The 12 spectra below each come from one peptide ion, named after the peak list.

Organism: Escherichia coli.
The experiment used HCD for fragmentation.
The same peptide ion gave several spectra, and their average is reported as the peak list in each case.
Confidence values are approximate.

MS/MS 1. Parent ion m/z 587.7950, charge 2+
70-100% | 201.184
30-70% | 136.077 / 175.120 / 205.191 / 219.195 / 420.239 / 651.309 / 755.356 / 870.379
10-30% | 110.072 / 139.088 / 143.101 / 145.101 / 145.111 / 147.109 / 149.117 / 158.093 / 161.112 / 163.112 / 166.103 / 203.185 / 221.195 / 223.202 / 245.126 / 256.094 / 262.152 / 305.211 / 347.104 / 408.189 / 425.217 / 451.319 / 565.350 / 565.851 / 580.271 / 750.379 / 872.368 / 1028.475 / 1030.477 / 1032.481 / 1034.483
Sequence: (itraq8)-DC(cam)AVYSR (prob. 99%)
Matched intensity: 40% | Bond coverage: 6 of 6 | Protein match: 4-hydroxy-tetrahydrodipicolinate reductase (dapB, P04036) | Residues: 188-194 | Order not fixed by the main ion series: none
Ions assigned:
* 136.077 = imm Y
* 158.093 = y1-NH3
* 175.120 = y1
* 245.126 = y2-NH3
* 262.152 = y2
* 305.211 = intact tag
* 408.189 = y3-NH3
* 420.239 = b1
* 425.217 = y3
* 580.271 = b2
* 651.309 = b3
* 750.379 = b4
* 755.356 = y6

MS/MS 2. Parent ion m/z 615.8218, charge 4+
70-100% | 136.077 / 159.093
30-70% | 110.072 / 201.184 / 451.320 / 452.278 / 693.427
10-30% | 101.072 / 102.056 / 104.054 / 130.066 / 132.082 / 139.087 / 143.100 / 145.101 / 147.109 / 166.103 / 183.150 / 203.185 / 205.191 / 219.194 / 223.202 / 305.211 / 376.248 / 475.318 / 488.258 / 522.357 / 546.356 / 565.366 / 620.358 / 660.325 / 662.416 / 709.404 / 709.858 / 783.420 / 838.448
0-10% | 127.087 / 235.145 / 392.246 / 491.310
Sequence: (itraq8)-FLQWYVSEQHEEEK(itraq8) (prob. 99%)
Matched intensity: 56% | Bond coverage: 9 of 13 | Protein match: Bacterial non-heme ferritin (ftnA, P0A998) | Residues: 119-132 | Order not fixed by the main ion series: W4-Y5, S7-Q9
Ions assigned:
* 101.072 = imm Q
* 102.056 = imm E
* 110.072 = imm H
* 136.077 = imm Y
* 159.093 = imm W
* 305.211 = intact tag
* 451.320 = y1
* 452.278 = b1
* 488.258 = y5++
* 565.366 = b2
* 660.325 = y8++
* 693.427 = b3
* 709.404 = y3
* 709.858 = y9++
* 838.448 = y4

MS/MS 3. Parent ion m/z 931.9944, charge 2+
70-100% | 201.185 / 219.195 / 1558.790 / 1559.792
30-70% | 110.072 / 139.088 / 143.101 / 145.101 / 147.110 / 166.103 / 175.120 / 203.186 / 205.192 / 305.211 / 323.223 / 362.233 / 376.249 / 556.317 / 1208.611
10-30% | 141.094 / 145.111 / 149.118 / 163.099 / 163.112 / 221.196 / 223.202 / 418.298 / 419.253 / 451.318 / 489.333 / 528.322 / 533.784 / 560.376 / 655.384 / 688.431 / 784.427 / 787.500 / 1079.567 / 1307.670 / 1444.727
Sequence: (itraq8)-GGHVEQATFWTGLR (prob. 90%)
Matched intensity: 43% | Bond coverage: 6 of 13 | Protein match: D-amino acid dehydrogenase (dadA, P0A6J5) | Residues: 342-355 | Order not fixed by the main ion series: Q6-L13
Ions assigned:
* 110.072 = imm H
* 175.120 = y1
* 305.211 = intact tag
* 362.233 = b1
* 419.253 = b2
* 528.322 = a3
* 533.784 = b8-H2O++
* 556.317 = b3
* 655.384 = b4
* 784.427 = b5
* 1079.567 = y9
* 1208.611 = y10
* 1307.670 = y11
* 1444.727 = y12
* 1558.790 = b12-NH3
* 1559.792 = b12-NH3 M+1

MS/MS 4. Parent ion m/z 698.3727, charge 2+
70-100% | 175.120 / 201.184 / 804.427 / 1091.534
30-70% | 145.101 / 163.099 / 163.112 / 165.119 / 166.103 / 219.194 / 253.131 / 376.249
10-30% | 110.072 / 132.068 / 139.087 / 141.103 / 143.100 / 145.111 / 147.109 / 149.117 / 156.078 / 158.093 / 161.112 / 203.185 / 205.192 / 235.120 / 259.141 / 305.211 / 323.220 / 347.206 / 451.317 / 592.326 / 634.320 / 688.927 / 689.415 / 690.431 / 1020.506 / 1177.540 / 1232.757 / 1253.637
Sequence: (itraq8)-ATDGLGTEATR (prob. 99%)
Matched intensity: 29% | Bond coverage: 5 of 10 | Protein match: DNA topoisomerase 3 (topB, P14294) | Residues: 518-528 | Order not fixed by the main ion series: T2-D3, G4-L5, G6-E8, A9-T10
Ions assigned:
* 158.093 = y1-NH3
* 175.120 = y1
* 259.141 = y2-NH3
* 305.211 = intact tag
* 347.206 = y3
* 376.249 = b1
* 592.326 = b3
* 634.320 = y6
* 804.427 = y8
* 1020.506 = y10

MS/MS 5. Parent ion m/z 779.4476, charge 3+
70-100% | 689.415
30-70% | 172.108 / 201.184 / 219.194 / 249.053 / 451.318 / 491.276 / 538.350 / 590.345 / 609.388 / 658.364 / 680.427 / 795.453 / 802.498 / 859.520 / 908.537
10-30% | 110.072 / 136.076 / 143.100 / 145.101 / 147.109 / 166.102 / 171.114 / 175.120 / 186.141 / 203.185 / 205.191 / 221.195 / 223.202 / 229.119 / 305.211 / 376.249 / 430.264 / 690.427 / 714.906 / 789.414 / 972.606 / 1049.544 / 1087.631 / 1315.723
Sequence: (itraq8)-ADVVLGLDNNLLDAASK(itraq8) (prob. 99%)
Matched intensity: 63% | Bond coverage: 15 of 16 | Protein match: Thiamine-binding periplasmic protein (thiB, P31550) | Residues: 76-92 | Order not fixed by the main ion series: none
Ions assigned:
* 171.114 = internal LG
* 229.119 = internal LD
* 305.211 = intact tag
* 376.249 = b1
* 451.318 = y1
* 491.276 = b2
* 538.350 = y2
* 590.345 = b3
* 609.388 = y3
* 680.427 = y4
* 689.415 = b4
* 690.427 = b4 M+1
* 795.453 = y5
* 802.498 = b5
* 859.520 = b6
* 908.537 = y6
* 972.606 = b7
* 1087.631 = b8
* 1315.723 = b10

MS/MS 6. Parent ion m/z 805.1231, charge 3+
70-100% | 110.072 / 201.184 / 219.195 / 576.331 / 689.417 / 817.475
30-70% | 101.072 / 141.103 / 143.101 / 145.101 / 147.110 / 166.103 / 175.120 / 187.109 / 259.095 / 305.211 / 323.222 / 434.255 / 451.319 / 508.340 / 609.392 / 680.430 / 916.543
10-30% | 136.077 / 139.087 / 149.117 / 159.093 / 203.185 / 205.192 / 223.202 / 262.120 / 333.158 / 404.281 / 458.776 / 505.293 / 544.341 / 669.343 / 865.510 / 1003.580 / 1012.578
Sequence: (itraq8)-EAAIQVSN(deam)VAIFNAATGK(itraq8) (prob. 99%)
Matched intensity: 45% | Bond coverage: 13 of 17 | Protein match: Large ribosomal subunit protein uL24 (rplX, P60624) | Residues: 62-79 | Order not fixed by the main ion series: N8-I11, N13-A14
Ions assigned:
* 101.072 = imm Q
* 305.211 = intact tag
* 333.158 = internal FNA
* 434.255 = b1
* 451.319 = y1
* 505.293 = b2
* 508.340 = y2
* 576.331 = b3
* 609.392 = y3
* 680.430 = y4
* 689.417 = b4
* 817.475 = b5
* 865.510 = y6
* 916.543 = b6
* 1003.580 = b7
* 1012.578 = y7

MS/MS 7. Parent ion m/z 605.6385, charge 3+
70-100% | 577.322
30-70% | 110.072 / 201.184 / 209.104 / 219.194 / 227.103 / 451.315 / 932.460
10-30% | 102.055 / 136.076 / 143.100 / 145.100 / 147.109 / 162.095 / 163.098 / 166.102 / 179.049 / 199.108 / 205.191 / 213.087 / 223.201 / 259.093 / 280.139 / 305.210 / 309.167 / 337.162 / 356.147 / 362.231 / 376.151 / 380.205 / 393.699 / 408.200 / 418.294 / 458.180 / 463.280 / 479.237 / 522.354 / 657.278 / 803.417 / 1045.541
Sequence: (itraq8)-GTNPEELIGAAHAAC(cam) (prob. 99%)
Matched intensity: 47% | Bond coverage: 9 of 14 | Protein match: Peroxiredoxin OsmC (osmC, P0C0L2) | Residues: 45-59 | Order not fixed by the main ion series: P4-E5, G9-A11, H12-A14
Ions assigned:
* 102.055 = imm E
* 110.072 = imm H
* 179.049 = y1
* 280.139 = internal AAH
* 305.210 = intact tag
* 337.162 = internal GAAH
* 356.147 = internal PEE
* 362.231 = b1
* 458.180 = y4
* 463.280 = b2
* 577.322 = b3
* 657.278 = y7
* 803.417 = b5
* 932.460 = b6
* 1045.541 = b7

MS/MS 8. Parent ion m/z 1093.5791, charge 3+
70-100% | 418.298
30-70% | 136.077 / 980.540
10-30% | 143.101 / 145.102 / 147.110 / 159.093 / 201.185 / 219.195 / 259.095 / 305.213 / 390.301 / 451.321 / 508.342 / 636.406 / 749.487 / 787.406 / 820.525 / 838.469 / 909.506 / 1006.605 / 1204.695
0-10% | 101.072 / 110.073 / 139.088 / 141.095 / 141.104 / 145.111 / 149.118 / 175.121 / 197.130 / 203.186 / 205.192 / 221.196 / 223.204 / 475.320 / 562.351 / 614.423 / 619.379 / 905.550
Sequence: (itraq8)-IPVYQLADYLSTEC(cam)SDIWALQGK(itraq8) (prob. 90%)
Matched intensity: 52% | Bond coverage: 10 of 22 | Protein match: Uncharacterized protein YfhG (yfhG, P0AD44) | Residues: 43-65 | Order not fixed by the main ion series: P2-V3, Y4-Q5, L6-D8, Y9-I17
Ions assigned:
* 101.072 = imm Q
* 136.077 = imm Y
* 159.093 = imm W
* 197.130 = internal PV
* 305.213 = intact tag
* 390.301 = a1
* 418.298 = b1
* 451.321 = y1
* 508.342 = y2
* 614.423 = b3
* 619.379 = y3-NH3
* 636.406 = y3
* 749.487 = y4
* 820.525 = y5
* 905.550 = b5
* 1006.605 = y6
* 1204.695 = b8

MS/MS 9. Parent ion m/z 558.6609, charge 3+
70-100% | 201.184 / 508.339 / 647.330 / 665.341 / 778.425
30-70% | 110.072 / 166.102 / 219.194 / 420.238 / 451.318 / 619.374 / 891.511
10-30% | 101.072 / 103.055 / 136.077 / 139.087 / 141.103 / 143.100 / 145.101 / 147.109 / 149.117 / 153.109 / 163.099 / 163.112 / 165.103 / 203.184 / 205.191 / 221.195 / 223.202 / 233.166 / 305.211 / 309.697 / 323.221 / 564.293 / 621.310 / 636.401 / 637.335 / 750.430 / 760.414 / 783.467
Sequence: (itraq8)-DSGTILFQGK(itraq8) (prob. 99%)
Matched intensity: 52% | Bond coverage: 8 of 9 | Protein match: Galactose/methyl galactoside import ATP-binding protein MglA (mglA, P0AAG8) | Residues: 66-75 | Order not fixed by the main ion series: S2-G3
Ions assigned:
* 101.072 = imm Q
* 305.211 = intact tag
* 420.238 = b1
* 451.318 = y1
* 508.339 = y2
* 564.293 = b3
* 619.374 = y3-NH3
* 636.401 = y3
* 647.330 = b4-H2O
* 665.341 = b4
* 750.430 = a5
* 760.414 = b5-H2O
* 778.425 = b5
* 783.467 = y4
* 891.511 = b6

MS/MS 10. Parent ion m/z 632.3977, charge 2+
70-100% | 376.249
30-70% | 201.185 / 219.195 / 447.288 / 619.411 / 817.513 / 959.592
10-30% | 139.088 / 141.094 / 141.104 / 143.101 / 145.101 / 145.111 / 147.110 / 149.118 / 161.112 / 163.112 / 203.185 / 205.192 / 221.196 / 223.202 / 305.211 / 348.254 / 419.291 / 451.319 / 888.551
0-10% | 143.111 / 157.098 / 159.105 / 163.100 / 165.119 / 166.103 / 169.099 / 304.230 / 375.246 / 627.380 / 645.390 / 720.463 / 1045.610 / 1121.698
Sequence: (itraq8)-AAPTPAK(itraq8) (prob. 99%)
Matched intensity: 47% | Bond coverage: 5 of 6 | Protein match: PTS system mannose-specific EIIAB component (manX, P69797) | Residues: 148-154 | Order not fixed by the main ion series: P5-A6
Ions assigned:
* 141.104 = internal AP-CO
* 169.099 = internal AP
* 305.211 = intact tag
* 348.254 = a1
* 376.249 = b1
* 419.291 = a2
* 447.288 = b2
* 451.319 = y1
* 619.411 = y3
* 627.380 = b4-H2O
* 645.390 = b4
* 720.463 = y4
* 817.513 = y5
* 888.551 = y6

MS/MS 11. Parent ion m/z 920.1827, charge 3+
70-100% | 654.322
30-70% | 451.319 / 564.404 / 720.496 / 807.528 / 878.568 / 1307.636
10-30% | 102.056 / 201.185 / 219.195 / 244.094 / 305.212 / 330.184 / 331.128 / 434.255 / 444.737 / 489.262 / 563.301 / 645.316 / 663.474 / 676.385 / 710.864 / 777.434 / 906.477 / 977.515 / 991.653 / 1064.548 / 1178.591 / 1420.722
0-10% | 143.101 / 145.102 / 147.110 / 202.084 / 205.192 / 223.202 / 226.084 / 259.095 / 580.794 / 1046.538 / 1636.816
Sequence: (itraq8)-EELTEASNELFSLIASGVIK(itraq8) (prob. 99%)
Matched intensity: 65% | Bond coverage: 17 of 19 | Protein match: Quinone oxidoreductase 1 (qorA, P28304) | Residues: 274-293 | Order not fixed by the main ion series: F11-L13
Ions assigned:
* 102.056 = imm E
* 202.084 = internal SN
* 226.084 = internal NE-H2O
* 244.094 = internal NE
* 305.212 = intact tag
* 331.128 = internal SNE
* 434.255 = b1
* 451.319 = y1
* 563.301 = b2
* 564.404 = y2
* 663.474 = y3
* 676.385 = b3
* 720.496 = y4
* 777.434 = b4
* 807.528 = y5
* 878.568 = y6
* 906.477 = b5
* 977.515 = b6
* 991.653 = y7
* 1046.538 = b7-H2O
* 1064.548 = b7
* 1178.591 = b8
* 1307.636 = b9
* 1420.722 = b10
* 1636.816 = b12-H2O

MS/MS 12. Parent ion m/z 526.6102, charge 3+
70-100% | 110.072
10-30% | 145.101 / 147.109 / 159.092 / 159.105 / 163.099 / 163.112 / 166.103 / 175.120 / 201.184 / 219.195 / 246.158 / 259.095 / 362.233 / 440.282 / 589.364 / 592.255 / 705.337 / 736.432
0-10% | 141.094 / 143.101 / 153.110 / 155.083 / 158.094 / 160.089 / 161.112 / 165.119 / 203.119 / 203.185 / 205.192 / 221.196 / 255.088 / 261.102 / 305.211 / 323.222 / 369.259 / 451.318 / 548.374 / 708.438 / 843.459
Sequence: (itraq8)-GIGGFHLAC(cam)DAR (prob. 99%)
Matched intensity: 46% | Bond coverage: 7 of 11 | Protein match: Carbamoyltransferase HypF (hypF, P30131) | Residues: 220-231 | Order not fixed by the main ion series: I2-G4, A8-D10
Ions assigned:
* 110.072 = imm H
* 158.094 = y1-NH3
* 175.120 = y1
* 246.158 = y2
* 305.211 = intact tag
* 362.233 = b1
* 589.364 = b4
* 592.255 = y5
* 705.337 = y6
* 708.438 = a5
* 736.432 = b5